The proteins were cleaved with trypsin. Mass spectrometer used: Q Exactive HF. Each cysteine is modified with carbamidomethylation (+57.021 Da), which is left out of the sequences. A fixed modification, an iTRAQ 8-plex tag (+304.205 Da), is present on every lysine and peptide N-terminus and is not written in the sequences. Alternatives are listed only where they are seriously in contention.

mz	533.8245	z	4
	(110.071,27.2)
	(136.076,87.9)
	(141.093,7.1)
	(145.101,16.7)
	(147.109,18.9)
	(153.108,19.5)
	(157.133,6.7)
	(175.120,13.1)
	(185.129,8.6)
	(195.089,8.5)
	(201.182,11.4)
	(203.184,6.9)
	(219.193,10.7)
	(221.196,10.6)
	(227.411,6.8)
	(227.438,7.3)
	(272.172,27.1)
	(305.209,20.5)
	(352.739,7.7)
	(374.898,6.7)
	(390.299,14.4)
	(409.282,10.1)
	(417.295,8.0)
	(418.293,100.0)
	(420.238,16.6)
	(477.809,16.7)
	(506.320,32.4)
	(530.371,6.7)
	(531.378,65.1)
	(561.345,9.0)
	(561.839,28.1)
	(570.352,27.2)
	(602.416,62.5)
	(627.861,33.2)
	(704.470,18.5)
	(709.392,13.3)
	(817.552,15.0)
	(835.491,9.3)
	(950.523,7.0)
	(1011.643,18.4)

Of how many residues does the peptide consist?
It contains 13 residues.

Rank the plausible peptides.
#1 LLALYN(+0.98)QGHIKPR | firm, 98%

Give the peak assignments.
175.120 [y1+]; 272.172 [y2+]; 704.470 [y3+]; 352.739 [y3++]; 817.552 [y4+]; 409.282 [y4++]; 477.809 [y5++]; 1011.643 [y6+]; 506.320 [y6++]; 570.352 [y7++]; 627.861 [y8++]; 709.392 [y9++]; 418.293 [b1+]; 531.378 [b2+]; 602.416 [b3+]; 561.839 [y7-NH3++]; 390.299 [a1+]; 157.133 [internal LA-CO]; 185.129 [internal LA]; 195.089 [internal GH]; 110.071 [imm(H)]; 136.076 [imm(Y)]

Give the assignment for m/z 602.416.
The ion b3+ accounts for m/z 602.416: the first 3 residues (LLA), charge 1+.

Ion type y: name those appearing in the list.
y1, y2, y3, y4, y5, y6, y7, y8 and y9.